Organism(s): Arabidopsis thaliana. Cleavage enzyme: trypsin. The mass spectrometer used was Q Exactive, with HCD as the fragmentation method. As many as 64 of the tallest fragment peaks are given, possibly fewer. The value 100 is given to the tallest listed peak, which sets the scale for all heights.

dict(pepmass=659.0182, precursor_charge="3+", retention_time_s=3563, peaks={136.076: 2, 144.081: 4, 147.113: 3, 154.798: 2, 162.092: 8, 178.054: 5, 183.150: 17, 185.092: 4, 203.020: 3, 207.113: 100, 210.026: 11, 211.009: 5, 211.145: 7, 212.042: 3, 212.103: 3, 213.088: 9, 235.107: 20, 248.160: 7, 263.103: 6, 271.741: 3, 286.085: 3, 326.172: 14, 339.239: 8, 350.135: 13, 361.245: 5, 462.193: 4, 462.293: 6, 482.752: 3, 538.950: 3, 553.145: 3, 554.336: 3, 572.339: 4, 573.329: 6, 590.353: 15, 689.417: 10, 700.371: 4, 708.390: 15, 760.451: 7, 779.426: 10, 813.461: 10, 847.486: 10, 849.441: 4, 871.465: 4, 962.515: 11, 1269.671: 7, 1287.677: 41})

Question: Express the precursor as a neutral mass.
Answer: Result 1974.033 Da; calc: (m/z − 1.00728) × 3.

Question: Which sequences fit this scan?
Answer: SFDPIKPDIDSAVQTLTK
Probability: 99%

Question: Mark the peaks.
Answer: y1 at 147.11 | y2 at 248.16 | y3 at 361.25 | y4 at 462.29 | y5 at 590.35 | y6 at 689.42 | y7 at 760.45 | y8 at 847.49 | y9 at 962.52 | y12 at 1287.68 | y13^2+ at 708.39 | y15^2+ at 813.46 | b2 at 235.11 | b3 at 350.14 | y5-18 at 572.34 | y5-17 at 573.33 | y12-18 at 1269.67 | a2 at 207.11 | int(PI-28) at 183.15 | int(DP-28) at 185.09 | int(PI) at 211.15 | int(DP) at 213.09 | int(FD) at 263.10 | int(DPI) at 326.17 | int(PIK) at 339.24

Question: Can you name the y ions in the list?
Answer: y1, y2, y3, y4, y5, y6, y7, y8, y9, y12, y13 and y15.